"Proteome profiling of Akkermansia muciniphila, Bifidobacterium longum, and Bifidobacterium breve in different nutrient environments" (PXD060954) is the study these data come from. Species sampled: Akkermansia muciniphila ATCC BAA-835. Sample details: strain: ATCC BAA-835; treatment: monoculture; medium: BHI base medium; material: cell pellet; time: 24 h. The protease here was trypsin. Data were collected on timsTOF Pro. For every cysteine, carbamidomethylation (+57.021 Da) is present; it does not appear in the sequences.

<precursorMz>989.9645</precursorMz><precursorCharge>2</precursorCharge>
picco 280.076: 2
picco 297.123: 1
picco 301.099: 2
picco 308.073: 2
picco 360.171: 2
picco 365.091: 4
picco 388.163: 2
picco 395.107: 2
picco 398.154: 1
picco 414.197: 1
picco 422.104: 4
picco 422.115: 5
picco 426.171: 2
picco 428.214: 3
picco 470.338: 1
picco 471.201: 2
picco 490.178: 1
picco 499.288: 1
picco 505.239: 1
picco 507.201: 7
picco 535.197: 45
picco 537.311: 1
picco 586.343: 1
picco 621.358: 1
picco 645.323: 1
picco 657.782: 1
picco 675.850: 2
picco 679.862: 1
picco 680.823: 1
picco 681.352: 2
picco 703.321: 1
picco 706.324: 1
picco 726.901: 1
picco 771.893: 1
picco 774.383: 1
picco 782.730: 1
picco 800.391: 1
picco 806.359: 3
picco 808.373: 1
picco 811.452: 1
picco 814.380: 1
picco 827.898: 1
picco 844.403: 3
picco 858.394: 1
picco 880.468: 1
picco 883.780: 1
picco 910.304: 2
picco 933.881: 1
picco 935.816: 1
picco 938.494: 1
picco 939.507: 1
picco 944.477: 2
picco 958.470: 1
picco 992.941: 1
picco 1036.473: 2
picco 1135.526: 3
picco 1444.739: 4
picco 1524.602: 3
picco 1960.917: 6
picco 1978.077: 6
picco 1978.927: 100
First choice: M[Oxidation]CGGIPVIVETTAEN[Deamidated]GWK 55%; else anything else 45%
Identified fragments: 505.239 [y4] | 806.359 [y7] | 1135.526 [y10] | 1444.739 [y13] | 308.073 [b2] | 365.091 [b3] | 422.115 [b4] | 535.197 [b5] | 844.403 [b8] | 471.201 [b5-CH4SO] | 280.076 [a2] | 507.201 [a5] | 1978.927 [precursor] | 388.163 [CGGI internal]